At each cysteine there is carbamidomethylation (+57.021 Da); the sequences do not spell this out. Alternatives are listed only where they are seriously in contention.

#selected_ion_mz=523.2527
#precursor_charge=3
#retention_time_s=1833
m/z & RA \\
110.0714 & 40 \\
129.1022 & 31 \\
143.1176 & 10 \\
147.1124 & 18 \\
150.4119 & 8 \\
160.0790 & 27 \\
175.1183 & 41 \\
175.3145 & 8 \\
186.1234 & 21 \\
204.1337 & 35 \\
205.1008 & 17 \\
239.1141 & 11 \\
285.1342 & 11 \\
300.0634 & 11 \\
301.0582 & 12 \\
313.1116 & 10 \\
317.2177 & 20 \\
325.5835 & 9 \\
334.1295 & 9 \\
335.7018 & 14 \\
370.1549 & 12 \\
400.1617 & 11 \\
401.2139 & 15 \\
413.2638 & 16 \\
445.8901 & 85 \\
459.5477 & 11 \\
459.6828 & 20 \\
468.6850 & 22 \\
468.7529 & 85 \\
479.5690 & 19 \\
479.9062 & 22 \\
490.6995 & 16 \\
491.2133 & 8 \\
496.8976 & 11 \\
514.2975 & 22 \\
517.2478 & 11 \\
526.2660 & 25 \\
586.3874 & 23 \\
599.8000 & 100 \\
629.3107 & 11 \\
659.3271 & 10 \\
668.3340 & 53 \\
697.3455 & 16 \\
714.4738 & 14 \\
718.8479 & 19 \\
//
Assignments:
175.12  y1
401.21  y3
514.30  y4
335.70  y5++
468.75  y7++
526.27  y8++
599.80  y9++
668.33  y10++
445.89  y10+++
718.85  y11++
479.57  y11+++
370.15  b3
659.33  y10-H2O++
205.10  a2
517.25  p-H2O+++
239.11  int. TH
285.13  int. HF
400.16  int. HFD
110.07  immonium H
479.91  y11+++ M+1
Likeliest peptide: MTHFDHERIPER
Confidence: 0.99
PTMs: none
Calculated monoisotopic mass: 1566.7361 Da
Precursor mass error: +0.1 ppm
Share of listed intensity explained: 61%
Cleavages seen: 9 of 11
Species: Bacillus atrophaeus

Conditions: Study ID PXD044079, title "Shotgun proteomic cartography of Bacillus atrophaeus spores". Biological source: Bacillus atrophaeus ATCC 9372. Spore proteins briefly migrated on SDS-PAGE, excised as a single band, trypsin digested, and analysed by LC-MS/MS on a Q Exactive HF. Conditions of this sample: strain: ATCC 9372; material: spores; extract: SDS-PAGE single band, trypsin digest. Digestion protease: trypsin. The measurements were made on Q Exactive HF.